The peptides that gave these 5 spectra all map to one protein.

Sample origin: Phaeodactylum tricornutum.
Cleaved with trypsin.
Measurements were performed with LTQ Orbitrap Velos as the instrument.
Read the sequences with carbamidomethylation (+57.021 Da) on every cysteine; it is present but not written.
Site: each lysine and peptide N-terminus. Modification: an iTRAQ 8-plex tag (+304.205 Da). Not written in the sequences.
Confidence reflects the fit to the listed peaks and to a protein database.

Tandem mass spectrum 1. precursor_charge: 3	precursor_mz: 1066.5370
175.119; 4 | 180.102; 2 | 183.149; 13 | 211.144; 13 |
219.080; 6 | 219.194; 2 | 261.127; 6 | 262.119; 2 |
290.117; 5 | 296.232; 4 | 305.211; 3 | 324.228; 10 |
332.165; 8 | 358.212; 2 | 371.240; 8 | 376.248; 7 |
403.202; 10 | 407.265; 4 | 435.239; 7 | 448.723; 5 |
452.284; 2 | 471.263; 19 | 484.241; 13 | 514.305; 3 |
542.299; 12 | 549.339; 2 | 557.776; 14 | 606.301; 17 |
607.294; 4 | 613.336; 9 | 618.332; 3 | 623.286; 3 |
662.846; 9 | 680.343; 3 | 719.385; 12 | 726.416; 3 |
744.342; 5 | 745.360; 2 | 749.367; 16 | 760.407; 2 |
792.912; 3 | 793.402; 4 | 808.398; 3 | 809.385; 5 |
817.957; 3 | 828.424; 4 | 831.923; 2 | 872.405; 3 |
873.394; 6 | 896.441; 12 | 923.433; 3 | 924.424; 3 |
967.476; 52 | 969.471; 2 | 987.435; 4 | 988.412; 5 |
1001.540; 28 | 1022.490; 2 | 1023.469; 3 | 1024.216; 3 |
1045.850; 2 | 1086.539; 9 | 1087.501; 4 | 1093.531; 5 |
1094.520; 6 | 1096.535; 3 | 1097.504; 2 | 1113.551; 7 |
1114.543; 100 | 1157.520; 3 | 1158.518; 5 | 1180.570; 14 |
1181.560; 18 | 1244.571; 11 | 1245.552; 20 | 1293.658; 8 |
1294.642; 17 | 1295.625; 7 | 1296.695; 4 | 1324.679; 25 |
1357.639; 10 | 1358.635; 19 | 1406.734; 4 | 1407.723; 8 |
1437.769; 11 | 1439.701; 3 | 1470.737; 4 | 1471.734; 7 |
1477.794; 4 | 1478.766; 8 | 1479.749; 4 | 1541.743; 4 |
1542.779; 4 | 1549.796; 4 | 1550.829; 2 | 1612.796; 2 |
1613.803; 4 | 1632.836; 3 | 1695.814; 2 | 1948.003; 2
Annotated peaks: 175.119 = y1 | 435.239 = y3 | 607.294 = y5 | 744.342 = y6 | 873.394 = y7 | 988.412 = y8 | 1087.501 = y9 | 1158.518 = y10 | 1245.552 = y11 | 623.286 = y11++ | 1358.635 = y12 | 1471.734 = y13 | 1542.779 = y14 | 1613.803 = y15 | 376.248 = b1 | 749.367 = b5 | 896.441 = b6 | 967.476 = b7 | 1114.543 = b8 | 1324.679 = b10 | 1437.769 = b11 | 371.240 = y3-CH4SO | 680.343 = y6-CH4SO | 809.385 = y7-CH4SO | 1094.520 = y10-CH4SO | 1181.560 = y11-CH4SO | 1294.642 = y12-CH4SO | 1407.723 = y13-CH4SO | 1478.766 = y14-CH4SO | 1549.796 = y15-CH4SO | 872.405 = y16-NH3++ | 1096.535 = b8-H2O | 1097.504 = b8-NH3 | 1296.695 = a10 | 183.149 = int PI-CO | 211.144 = int PI | 219.080 = int M[Oxidation]A | 261.127 = int IM[Oxidation] | 290.117 = int M[Oxidation]AA | 324.228 = int PII | 332.165 = int IM[Oxidation]A | 358.212 = int FPI | 403.202 = int IM[Oxidation]AA | 471.263 = int PIIM[Oxidation] | 542.299 = int PIIM[Oxidation]A | 613.336 = int PIIM[Oxidation]AA | 305.211 = cleaved tag
Top hit: ASGNDFAFPIIM[Oxidation]AAIISAVDEHGDLM[Oxidation]R
Match confidence: 0.99

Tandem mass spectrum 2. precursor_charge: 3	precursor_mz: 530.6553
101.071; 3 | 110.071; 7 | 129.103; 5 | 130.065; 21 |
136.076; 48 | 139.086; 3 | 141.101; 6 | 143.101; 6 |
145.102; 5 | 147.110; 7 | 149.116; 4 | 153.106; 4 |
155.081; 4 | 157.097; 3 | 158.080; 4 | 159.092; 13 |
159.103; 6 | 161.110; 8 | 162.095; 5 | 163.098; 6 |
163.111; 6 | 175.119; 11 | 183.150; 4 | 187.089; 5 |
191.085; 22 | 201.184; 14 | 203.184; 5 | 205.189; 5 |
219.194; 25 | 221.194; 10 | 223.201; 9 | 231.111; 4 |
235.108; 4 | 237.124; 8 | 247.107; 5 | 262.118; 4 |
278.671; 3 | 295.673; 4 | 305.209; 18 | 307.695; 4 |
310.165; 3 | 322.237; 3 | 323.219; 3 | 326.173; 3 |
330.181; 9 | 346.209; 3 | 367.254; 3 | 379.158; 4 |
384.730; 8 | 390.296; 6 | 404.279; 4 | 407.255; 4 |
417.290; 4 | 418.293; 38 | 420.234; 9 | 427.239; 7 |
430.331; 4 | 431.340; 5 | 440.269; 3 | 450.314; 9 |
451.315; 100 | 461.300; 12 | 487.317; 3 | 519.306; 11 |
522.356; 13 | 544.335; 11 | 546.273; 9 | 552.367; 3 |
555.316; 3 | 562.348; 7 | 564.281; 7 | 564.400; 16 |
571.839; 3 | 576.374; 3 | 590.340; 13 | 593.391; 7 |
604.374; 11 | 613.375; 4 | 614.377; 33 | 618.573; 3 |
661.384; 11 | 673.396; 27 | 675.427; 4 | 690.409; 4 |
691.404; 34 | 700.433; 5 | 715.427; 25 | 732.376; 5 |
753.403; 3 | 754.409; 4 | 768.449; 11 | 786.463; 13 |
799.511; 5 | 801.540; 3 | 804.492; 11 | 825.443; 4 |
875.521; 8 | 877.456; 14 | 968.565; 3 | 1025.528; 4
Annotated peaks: 451.315 = y1 | 614.377 = y2 | 307.695 = y2++ | 715.427 = y3 | 786.463 = y4 | 418.293 = b1 | 604.374 = b2 | 691.404 = b3 | 804.492 = b4 | 875.521 = b5 | 768.449 = y4-H2O | 384.730 = y4-H2O++ | 968.565 = y6-H2O | 673.396 = b3-H2O | 390.296 = a1 | 576.374 = a2 | 136.076 = imm Y | 159.092 = imm W | 305.209 = cleaved tag
Top hit: IWSLATYK
Match confidence: 0.99

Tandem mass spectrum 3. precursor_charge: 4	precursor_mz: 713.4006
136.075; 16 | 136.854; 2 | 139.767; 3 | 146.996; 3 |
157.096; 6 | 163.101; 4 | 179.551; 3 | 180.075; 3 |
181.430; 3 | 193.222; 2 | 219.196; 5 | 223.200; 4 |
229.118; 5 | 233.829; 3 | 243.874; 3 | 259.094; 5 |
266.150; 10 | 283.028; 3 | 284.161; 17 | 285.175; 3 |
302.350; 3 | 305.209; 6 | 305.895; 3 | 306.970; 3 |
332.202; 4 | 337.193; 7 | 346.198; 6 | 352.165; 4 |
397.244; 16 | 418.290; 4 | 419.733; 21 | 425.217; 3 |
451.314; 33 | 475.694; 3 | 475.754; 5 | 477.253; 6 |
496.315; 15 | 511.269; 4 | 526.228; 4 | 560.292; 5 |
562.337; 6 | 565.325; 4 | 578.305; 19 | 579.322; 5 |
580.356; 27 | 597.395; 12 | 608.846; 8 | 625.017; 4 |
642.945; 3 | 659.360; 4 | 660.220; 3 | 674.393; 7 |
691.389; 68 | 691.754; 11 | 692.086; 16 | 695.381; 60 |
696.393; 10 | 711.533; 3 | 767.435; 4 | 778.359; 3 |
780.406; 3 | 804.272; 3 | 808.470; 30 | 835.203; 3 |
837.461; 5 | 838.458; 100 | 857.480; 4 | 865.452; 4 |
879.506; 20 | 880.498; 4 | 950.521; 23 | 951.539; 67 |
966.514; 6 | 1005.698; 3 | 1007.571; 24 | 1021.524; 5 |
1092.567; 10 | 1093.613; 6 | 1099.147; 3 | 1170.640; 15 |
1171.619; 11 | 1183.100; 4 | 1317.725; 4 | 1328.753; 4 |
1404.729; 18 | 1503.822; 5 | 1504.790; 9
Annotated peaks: 451.314 = y1 | 580.356 = y2 | 695.381 = y3 | 808.470 = y4 | 879.506 = y5 | 1007.571 = y7 | 1170.640 = y8 | 1317.725 = y9 | 659.360 = y9++ | 1404.729 = y10 | 1503.822 = y11 | 950.521 = y15++ | 477.253 = b2 | 578.305 = b3 | 691.389 = b4 | 838.458 = b5 | 951.539 = b6 | 560.292 = b3-H2O | 229.118 = int LD | 266.150 = int PSV-H2O | 284.161 = int PSV | 397.244 = int IPSV | 496.315 = int PSVLV | 136.075 = imm Y | 305.209 = cleaved tag
Top hit: GDTIFIPSVLVSFYGAALDEK
Match confidence: 0.99

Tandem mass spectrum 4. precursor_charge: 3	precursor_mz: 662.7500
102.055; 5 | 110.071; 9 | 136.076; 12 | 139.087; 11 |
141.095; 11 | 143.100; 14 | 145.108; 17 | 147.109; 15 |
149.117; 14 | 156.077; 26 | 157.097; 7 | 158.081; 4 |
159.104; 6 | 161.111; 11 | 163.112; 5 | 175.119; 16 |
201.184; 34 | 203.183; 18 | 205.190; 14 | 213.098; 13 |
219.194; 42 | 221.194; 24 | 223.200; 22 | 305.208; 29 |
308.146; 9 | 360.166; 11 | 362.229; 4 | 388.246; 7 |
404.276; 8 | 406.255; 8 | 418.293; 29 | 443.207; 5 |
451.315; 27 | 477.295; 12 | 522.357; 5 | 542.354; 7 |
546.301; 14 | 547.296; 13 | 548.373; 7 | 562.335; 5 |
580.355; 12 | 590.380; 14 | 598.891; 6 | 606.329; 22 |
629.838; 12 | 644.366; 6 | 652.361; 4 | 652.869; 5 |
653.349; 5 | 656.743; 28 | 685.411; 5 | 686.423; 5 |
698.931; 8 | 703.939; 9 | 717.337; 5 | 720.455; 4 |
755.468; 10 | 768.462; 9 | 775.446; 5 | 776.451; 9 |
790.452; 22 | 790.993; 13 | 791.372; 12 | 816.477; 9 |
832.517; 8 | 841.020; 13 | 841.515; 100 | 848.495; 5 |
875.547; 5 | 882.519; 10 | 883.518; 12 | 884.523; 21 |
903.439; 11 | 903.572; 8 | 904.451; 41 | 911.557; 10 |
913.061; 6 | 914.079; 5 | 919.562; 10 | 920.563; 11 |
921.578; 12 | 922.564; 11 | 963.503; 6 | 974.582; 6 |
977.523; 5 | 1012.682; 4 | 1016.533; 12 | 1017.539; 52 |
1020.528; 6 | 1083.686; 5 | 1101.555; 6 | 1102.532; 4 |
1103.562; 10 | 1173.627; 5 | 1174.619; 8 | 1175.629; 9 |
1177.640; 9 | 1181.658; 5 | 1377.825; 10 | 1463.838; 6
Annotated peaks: 451.315 = y1 | 580.355 = y2 | 1083.686 = y4 | 542.354 = y4++ | 598.891 = y5++ | 698.931 = y7++ | 755.468 = y8++ | 790.993 = y9++ | 406.255 = b1 | 477.295 = b2 | 590.380 = b3 | 790.452 = b5 | 974.582 = b7 | 703.939 = b8++ | 768.462 = b9++ | 656.743 = parent-H2O+++ | 102.055 = imm E | 305.208 = cleaved tag
Top hit: TALAEIAKEK
Match confidence: 0.99

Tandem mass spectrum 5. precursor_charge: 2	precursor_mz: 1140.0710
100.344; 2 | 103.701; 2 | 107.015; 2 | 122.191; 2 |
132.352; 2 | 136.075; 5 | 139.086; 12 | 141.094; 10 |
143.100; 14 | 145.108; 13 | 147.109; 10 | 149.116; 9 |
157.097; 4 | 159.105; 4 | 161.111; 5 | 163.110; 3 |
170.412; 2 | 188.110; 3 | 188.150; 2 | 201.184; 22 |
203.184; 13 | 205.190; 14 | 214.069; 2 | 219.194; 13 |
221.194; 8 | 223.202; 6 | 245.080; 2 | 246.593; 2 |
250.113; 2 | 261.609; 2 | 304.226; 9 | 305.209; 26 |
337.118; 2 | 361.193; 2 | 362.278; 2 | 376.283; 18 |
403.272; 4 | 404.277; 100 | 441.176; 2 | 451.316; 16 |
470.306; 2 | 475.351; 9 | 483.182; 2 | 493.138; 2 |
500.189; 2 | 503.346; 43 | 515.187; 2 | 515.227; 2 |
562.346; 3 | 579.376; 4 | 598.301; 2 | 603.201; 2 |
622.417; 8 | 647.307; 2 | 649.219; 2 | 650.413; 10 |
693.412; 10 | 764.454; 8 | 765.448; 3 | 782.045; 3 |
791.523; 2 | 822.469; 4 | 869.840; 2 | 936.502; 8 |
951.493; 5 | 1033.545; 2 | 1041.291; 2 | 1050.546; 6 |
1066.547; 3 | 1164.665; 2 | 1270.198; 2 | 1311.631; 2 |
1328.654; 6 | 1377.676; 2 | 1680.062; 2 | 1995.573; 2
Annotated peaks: 451.316 = y1 | 579.376 = y2 | 693.412 = y3 | 822.469 = y4 | 951.493 = y5 | 404.277 = b1 | 503.346 = b2 | 650.413 = b3 | 764.454 = b4 | 936.502 = b6 | 1050.546 = b7 | 1328.654 = b9 | 562.346 = y2-NH3 | 1311.631 = b9-NH3 | 376.283 = a1 | 475.351 = a2 | 622.417 = a3 | 136.075 = imm Y | 305.209 = cleaved tag
Top hit: VVFNGDNYDEENQK
Match confidence: 0.99

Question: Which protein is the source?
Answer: GLNA, glutamine synthase (GLNA, B7G6Q6).

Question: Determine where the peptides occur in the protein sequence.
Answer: GDTIFIPSVLVSFYGAALDEK (166-186), ASGNDFAFPIIMAAIISAVDEHGDLMR (373-399), VVFNGDNYDEENQK (534-547), TALAEIAKEK (641-650), IWSLATYK (685-692).

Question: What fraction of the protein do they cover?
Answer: 80 of 716 residues, which is 11%.